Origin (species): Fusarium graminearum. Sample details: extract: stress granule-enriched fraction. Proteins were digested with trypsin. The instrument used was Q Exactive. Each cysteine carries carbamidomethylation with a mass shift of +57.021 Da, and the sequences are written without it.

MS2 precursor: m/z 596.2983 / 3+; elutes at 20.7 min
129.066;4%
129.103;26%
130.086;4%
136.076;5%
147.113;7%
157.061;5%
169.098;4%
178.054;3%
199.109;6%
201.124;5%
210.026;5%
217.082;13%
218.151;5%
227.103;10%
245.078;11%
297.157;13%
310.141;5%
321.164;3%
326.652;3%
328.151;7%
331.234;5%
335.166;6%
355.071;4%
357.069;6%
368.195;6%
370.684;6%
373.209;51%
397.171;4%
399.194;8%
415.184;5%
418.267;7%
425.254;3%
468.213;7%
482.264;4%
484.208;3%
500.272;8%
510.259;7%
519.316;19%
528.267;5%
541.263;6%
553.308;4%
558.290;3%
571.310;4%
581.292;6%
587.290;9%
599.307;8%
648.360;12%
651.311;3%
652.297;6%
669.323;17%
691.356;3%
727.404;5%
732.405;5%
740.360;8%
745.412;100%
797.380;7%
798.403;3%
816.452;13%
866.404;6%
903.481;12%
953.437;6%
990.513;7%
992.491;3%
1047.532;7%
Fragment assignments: 129.07 is int(AG); 129.10 is y1-H2O; 130.09 is y1-NH3; 147.11 is y1; 169.10 is int(PA); 201.12 is y2-NH3; 217.08 is a2; 218.15 is y2; 227.10 is b4-NH3^2; 245.08 is b2; 297.16 is int(PAQ); 310.14 is int(PET-H2O); 326.65 is b6-NH3^2; 328.15 is int(PET); 331.23 is y3; 335.17 is b6^2; 368.20 is int(PAQA); 370.68 is b7^2; 373.21 is y7^2; 399.19 is b8^2; 415.18 is int(PETS); 418.27 is y4; 425.25 is int(KPAQ); 519.32 is y5; 528.27 is int(PETSL); 541.26 is b5; 599.31 is int(PETSLA); 648.36 is y6; 651.31 is b6-H2O; 652.30 is b6-NH3; 669.32 is b6; 727.40 is y7-H2O; 740.36 is b7; 745.41 is y7; 797.38 is b8; 816.45 is y8; 866.40 is b9-H2O; 903.48 is y9; 953.44 is b10-H2O; 990.51 is y10; 1047.53 is y11
Matches:
* DEKPAQAGSSAPETSLAK, probability 99%
Chemical formula: C74H123N21O30 | Monoisotopic mass: 1785.8745 Da | Matched intensity: 81% | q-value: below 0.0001 | Organism: Gibberella zeae | Measured neutral mass: 1785.873 Da | Stretches of unproven order: D1-E2, K3-A5